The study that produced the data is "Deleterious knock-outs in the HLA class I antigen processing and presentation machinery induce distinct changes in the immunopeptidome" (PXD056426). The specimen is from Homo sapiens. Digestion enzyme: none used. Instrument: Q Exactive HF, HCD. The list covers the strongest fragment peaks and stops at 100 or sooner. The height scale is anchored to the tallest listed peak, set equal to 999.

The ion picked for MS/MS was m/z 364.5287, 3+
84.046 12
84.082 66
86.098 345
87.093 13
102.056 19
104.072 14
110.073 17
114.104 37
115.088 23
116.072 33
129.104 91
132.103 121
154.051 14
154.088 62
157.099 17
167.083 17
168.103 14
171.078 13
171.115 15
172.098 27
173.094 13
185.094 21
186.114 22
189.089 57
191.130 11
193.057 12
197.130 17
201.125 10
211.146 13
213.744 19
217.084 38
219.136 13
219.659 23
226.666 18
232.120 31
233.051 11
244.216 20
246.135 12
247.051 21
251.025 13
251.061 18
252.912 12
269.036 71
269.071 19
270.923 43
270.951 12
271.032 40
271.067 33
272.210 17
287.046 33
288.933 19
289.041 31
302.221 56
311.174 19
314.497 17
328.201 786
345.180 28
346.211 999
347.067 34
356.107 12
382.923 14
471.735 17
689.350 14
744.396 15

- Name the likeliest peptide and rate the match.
  SEKKTDPSSL
Confidence: confident, 99%

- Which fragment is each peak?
  E-H2O immonium 84.046
K-NH3 immonium 84.082
L/I immonium 86.098
E immonium 102.056
y1 132.103
b3 2+ 173.094
a2 189.089
y2-H2O 201.125
b2 217.084
y2 219.136
b3 345.180
b9-H2O 2+ 471.735
b6 689.350